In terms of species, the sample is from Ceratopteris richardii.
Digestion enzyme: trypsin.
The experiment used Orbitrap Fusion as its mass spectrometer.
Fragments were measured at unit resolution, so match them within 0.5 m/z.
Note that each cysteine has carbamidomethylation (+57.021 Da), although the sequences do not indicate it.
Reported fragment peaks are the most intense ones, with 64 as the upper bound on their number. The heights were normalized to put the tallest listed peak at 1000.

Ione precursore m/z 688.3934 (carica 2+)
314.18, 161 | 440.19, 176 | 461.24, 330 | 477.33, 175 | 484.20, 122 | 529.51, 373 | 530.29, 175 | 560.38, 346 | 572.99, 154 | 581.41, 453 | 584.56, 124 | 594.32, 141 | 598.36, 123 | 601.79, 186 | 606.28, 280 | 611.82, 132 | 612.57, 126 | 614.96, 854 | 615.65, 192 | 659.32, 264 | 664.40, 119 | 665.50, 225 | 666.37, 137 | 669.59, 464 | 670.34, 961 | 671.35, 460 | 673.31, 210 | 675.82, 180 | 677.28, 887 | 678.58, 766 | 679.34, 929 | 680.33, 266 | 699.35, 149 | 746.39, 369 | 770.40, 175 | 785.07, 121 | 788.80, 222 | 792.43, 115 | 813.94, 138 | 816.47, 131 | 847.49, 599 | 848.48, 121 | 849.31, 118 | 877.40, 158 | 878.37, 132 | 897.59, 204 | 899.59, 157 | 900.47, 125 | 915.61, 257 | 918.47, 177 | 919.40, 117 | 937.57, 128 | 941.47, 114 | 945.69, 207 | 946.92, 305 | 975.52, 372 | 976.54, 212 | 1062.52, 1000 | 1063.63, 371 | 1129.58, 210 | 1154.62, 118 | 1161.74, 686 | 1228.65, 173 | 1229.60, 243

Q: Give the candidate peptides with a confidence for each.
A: TLVSGATSVVGSIGK [high, 99%]

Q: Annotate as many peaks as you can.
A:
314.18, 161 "b3" | 440.19, 176 "b5-H2O" | 461.24, 330 "y5" | 477.33, 175 "?" | 484.20, 122 "?" | 529.51, 373 "b6" | 530.29, 175 "?" | 560.38, 346 "y6" | 572.99, 154 "?" | 581.41, 453 "y13²⁺" | 584.56, 124 "?" | 594.32, 141 "?" | 598.36, 123 "?" | 601.79, 186 "?" | 606.28, 280 "?" | 611.82, 132 "?" | 612.57, 126 "?" | 614.96, 854 "?" | 615.65, 192 "?" | 659.32, 264 "y7" | 664.40, 119 "?" | 665.50, 225 "?" | 666.37, 137 "?" | 669.59, 464 "?" | 670.34, 961 "?" | 671.35, 460 "?" | 673.31, 210 "?" | 675.82, 180 "?" | 677.28, 887 "?" | 678.58, 766 "?" | 679.34, 929 "precursor-H2O²⁺" | 680.33, 266 "?" | 699.35, 149 "b8-H2O" | 746.39, 369 "y8" | 770.40, 175 "?" | 785.07, 121 "?" | 788.80, 222 "?" | 792.43, 115 "?" | 813.94, 138 "?" | 816.47, 131 "b9" | 847.49, 599 "y9" | 848.48, 121 "y9 iso1" | 849.31, 118 "?" | 877.40, 158 "?" | 878.37, 132 "?" | 897.59, 204 "b10-H2O" | 899.59, 157 "?" | 900.47, 125 "?" | 915.61, 257 "b10" | 918.47, 177 "y10" | 919.40, 117 "y10 iso1" | 937.57, 128 "?" | 941.47, 114 "?" | 945.69, 207 "?" | 946.92, 305 "?" | 975.52, 372 "y11" | 976.54, 212 "y11 iso1" | 1062.52, 1000 "y12" | 1063.63, 371 "y12 iso1" | 1129.58, 210 "?" | 1154.62, 118 "b13-H2O" | 1161.74, 686 "y13" | 1228.65, 173 "?" | 1229.60, 243 "b14"

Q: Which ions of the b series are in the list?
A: b3, b6, b9, b10 and b14.

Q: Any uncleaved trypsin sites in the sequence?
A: It has none.

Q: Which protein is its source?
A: Pesticidal crystal protein domain-containing protein (KP509_03G009700, A0A8T2V4X4), residues 444 to 458; number of other genes with the same peptide: 1.